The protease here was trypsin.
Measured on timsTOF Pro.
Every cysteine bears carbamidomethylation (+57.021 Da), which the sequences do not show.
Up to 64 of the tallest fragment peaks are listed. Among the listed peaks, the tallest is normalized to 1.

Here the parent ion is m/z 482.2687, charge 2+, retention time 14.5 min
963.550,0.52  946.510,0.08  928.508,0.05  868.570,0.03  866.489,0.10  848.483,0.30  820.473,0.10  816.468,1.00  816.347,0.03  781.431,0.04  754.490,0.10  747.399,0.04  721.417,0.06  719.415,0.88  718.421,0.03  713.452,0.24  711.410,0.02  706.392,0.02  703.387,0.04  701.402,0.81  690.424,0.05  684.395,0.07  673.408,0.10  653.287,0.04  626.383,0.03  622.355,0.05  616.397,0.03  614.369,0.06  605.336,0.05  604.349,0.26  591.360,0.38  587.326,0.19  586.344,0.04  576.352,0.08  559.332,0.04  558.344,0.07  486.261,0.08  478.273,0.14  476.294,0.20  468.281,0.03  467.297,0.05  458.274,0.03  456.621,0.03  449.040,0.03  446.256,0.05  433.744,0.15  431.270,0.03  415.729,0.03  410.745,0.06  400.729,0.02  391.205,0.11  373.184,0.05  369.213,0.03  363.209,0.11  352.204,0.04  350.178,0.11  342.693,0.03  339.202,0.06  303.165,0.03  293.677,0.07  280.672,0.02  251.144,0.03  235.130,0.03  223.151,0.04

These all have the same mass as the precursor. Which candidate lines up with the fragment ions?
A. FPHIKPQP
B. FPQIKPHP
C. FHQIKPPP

Answer: B
b and y ions with a match: 3 for A, 9 for B and 2 for C.

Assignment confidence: confident
Peak labels: 339.202 -> internal PQI; 350.178 -> y3; 363.209 -> internal KPH; 373.184 -> b3; 415.729 -> b7-H2O++; 458.274 -> a4; 467.297 -> internal PQIK; 476.294 -> internal IKPH; 478.273 -> y4; 486.261 -> b4; 591.360 -> y5; 614.369 -> b5; 701.402 -> internal PQIKPH; 711.410 -> b6; 719.415 -> y6; 816.468 -> y7; 820.473 -> a7; 848.483 -> b7